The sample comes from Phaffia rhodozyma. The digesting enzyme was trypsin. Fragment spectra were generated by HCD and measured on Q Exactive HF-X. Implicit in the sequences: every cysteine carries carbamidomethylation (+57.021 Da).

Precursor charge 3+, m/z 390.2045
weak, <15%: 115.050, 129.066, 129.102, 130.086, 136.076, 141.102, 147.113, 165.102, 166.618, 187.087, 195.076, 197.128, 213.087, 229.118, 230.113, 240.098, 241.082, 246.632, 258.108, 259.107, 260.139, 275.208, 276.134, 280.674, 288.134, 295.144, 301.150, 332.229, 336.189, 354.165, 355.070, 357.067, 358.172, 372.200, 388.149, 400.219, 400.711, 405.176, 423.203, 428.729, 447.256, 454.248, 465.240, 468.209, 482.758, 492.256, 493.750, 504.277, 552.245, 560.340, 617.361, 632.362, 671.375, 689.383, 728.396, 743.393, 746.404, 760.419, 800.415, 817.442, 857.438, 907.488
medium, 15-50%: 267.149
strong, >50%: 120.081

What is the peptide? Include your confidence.
FFQELDK(+114.04)K [0.98]

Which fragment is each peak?
imm(F) 120.081 | a2 267.149 | y3 504.277 | internal FQ 276.134 | b2 295.144 | y6-18(2+) 428.729 | internal QE 258.108 | b3 423.203 | y1-18 129.102 | y5 746.404 | y4 617.361 | y1 147.113 | b4 552.245 | internal FQE 405.176 | internal QE-18 240.098 | y1-17 130.086 | internal DK(+114.04) 358.172 | internal QE-28 230.113 | y5-18 728.396 | internal LD 229.118 | y6-17 857.438

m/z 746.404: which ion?
The annotation at m/z 746.404 is y5, which stands for the last 5 residues (ELDKK), charge 1+.